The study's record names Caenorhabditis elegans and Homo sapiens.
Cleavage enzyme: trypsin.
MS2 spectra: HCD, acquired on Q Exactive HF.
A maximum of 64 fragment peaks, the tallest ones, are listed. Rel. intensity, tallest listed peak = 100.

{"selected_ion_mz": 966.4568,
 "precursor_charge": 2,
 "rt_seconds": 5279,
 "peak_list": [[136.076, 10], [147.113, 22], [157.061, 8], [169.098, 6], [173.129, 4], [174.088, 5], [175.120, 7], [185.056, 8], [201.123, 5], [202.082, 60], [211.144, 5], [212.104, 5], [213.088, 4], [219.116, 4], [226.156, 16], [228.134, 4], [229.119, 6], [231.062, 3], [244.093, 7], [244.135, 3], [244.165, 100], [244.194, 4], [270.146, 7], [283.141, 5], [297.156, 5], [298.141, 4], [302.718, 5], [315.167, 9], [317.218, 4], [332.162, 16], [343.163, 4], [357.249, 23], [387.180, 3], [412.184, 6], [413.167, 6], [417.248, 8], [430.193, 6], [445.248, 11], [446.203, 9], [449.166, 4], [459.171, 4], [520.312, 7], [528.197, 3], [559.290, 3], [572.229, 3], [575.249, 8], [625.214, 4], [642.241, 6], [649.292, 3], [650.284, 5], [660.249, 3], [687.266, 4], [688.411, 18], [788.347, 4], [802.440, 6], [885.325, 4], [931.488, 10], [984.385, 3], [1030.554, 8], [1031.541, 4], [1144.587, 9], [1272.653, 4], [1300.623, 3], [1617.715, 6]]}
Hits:
1. SNLDDDQNVENPAYIPK: confident
PTMs: none
Molecular formula: C82H126N22O32
Calculated mass: 1930.8908 Da
Mass error: +4.2 ppm
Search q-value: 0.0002
Measured neutral mass: 1930.899 Da
Residues whose order the peaks leave open: S1-N2, P12-A13
Marked peaks:
136.076,imm Y
147.113,y1
169.098,int PA
174.088,a2
185.056,b2-17
201.123,int LD-28
202.082,b2
211.144,int IP
212.104,int NP
226.156,y2-18
228.134,int NL
229.119,int LD
231.062,int DD
244.093,int DQ
244.165,y2
283.141,int NPA
297.156,b3-18
298.141,b3-17
315.167,b3
332.162,int PAY
343.163,int NLD
357.249,y3
412.184,b4-18
413.167,b4-17
430.193,b4
446.203,int NPAY
459.171,int LDDD
520.312,y4
528.197,b5-17
642.241,b6-18
660.249,b6
688.411,y6
802.440,y7
885.325,b8-17
931.488,y8
984.385,b9-17
1030.554,y9
1144.587,y10
1272.653,y11